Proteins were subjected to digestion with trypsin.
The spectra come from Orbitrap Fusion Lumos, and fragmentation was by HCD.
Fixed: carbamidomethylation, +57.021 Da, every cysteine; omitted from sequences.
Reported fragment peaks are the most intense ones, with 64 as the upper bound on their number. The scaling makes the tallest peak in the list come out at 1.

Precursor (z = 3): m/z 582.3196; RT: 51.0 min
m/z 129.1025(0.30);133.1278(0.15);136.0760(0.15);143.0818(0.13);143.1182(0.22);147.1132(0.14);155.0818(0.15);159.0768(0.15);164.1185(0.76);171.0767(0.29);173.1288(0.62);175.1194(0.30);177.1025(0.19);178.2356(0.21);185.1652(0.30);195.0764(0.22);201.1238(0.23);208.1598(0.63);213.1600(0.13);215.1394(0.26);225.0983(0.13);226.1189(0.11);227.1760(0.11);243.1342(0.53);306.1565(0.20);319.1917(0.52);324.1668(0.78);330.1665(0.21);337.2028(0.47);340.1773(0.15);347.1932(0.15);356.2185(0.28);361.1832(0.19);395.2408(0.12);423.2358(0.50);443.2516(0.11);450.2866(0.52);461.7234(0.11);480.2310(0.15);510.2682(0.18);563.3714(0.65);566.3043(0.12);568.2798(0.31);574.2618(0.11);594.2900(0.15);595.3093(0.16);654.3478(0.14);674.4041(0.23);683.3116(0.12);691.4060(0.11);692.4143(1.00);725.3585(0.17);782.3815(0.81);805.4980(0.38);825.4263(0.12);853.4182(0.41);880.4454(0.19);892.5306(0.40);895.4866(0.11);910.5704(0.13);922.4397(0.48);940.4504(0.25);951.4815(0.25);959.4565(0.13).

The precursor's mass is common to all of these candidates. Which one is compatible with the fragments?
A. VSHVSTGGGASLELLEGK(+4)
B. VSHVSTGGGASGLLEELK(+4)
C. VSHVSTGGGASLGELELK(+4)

VSHVSTGGGASLELLEGK(+4) (A).

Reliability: 0.99
Peak assignments: y2+ = 208.1598 | y3+ = 337.2028 | y4+ = 450.2866 | y5+ = 563.3714 | y6+ = 692.4143 | y7+ = 805.4980 | y8+ = 892.5306 | b3+ = 324.1668 | b4+ = 423.2358 | b5+ = 510.2682 | b8+ = 725.3585 | b9+ = 782.3815 | b10+ = 853.4182 | b11+ = 940.4504 | y1-H2O+ = 133.1278 | y3-H2O+ = 319.1917 | y6-H2O+ = 674.4041 | b11-H2O+ = 922.4397 | b11-H2O++ = 461.7234 | a4+ = 395.2408 | a10+ = 825.4263 | internal TG = 159.0768 | internal SL-CO = 173.1288 | internal SL = 201.1238 | internal LE-CO = 215.1394 | internal SH = 225.0983 | internal LL = 227.1760 | internal LE = 243.1342 | internal SLE = 330.1665 | internal LEL = 356.2185 | internal SLEL = 443.2516